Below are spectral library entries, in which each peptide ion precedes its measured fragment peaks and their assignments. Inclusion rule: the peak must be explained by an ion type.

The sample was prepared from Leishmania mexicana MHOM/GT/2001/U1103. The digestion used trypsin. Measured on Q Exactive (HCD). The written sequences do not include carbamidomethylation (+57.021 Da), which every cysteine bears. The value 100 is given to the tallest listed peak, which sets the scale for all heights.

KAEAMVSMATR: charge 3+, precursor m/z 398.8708
183.113 6 b2-NH3+
187.108 6 internal-VS
191.085 20 internal-SM-CO
200.139 8 b2+
201.086 14 internal-AE
203.084 7 internal-AM
219.080 13 internal-SM
259.139 23 y2-NH3+
272.125 15 internal-AEA
276.167 14 y2+
290.117 6 internal-SMA
311.172 10 b3-H2O+
330.177 14 y3-NH3+
332.127 7 internal-EAM
347.203 73 y3+
383.192 7 b4-NH3+
460.223 6 b9++
478.244 43 y4+
503.262 10 a5+
513.248 5 b5-H2O+
531.259 44 b5+
547.266 10 y5-H2O+
565.276 100 y5+
630.332 11 b6+
646.329 7 y6-H2O+
Confidence in the match: secure

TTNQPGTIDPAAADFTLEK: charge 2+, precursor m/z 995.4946
185.092 19 b2-H2O+
203.102 32 b2+
238.118 19 internal-PGT-H2O
240.134 19 internal-PAA
256.129 23 internal-PGT
258.146 13 y2-H2O+
276.155 10 y2+
284.123 12 internal-DPA
299.135 19 b3-H2O+
311.170 17 internal-PAAA
317.145 17 b3+
344.155 8 internal-TNQ
355.161 10 internal-DPAA
369.214 8 internal-PGTI
389.240 15 y3+
426.198 39 internal-PAAAD
445.203 16 b4+
484.240 50 internal-PGTID
490.286 24 y4+
637.358 29 y5+
752.383 17 y6+
823.418 23 y7+
894.451 15 y8+
1044.541 11 y10-H2O+
1062.547 100 y10+
1177.580 25 y11+
1290.660 8 y12+
Confidence in the match: secure

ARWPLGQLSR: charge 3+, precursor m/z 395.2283
186.088 24 internal-GQ
201.123 9 internal-LS
211.119 48 b2-NH3+
228.145 57 b2+
244.140 2 y2-H2O+
245.124 20 y2-NH3+
256.143 8 b4++
262.151 34 y2+
299.169 3 internal-LGQ
343.187 4 internal-RW
358.208 4 y3-NH3+
375.235 42 y3+
386.229 24 a3+
397.198 3 b3-NH3+
414.224 100 b3+
486.267 18 y4-NH3+
503.293 18 y4+
542.302 4 y5-H2O+
543.289 22 y5-NH3+
560.314 88 y5+
596.370 20 a5+
624.362 11 b5+
653.385 3 a6+
656.366 2 y6-NH3+
673.403 9 y6+
681.384 9 b6+
Confidence in the match: secure

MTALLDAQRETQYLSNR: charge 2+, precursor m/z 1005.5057
185.128 10 internal-AL
200.103 11 internal-AQ
205.100 8 a2+
215.085 54 b2-H2O+
233.096 12 b2+
272.135 12 y2-NH3+
286.122 100 b3-H2O+
286.177 12 internal-TAL
289.161 8 y2+
304.132 78 b3+
359.167 29 y3-NH3+
376.194 28 y3+
389.221 28 a4+
417.217 14 b4+
472.254 12 y4-NH3+
489.281 22 y4+
652.340 29 y5+
683.346 50 y11++
881.447 30 y7+
996.991 26 precursor-NH3++
1010.486 37 y8+
1129.562 9 b10+
1149.561 27 y9-NH3+
1277.630 13 y10-NH3+
1348.657 24 y11-NH3+
1358.674 13 b12+
1463.679 45 y12-NH3+
1493.733 21 a13+
1521.730 22 b13+
1576.783 30 y13-NH3+
1634.837 12 b14+
1721.855 12 b15+
Confidence in the match: secure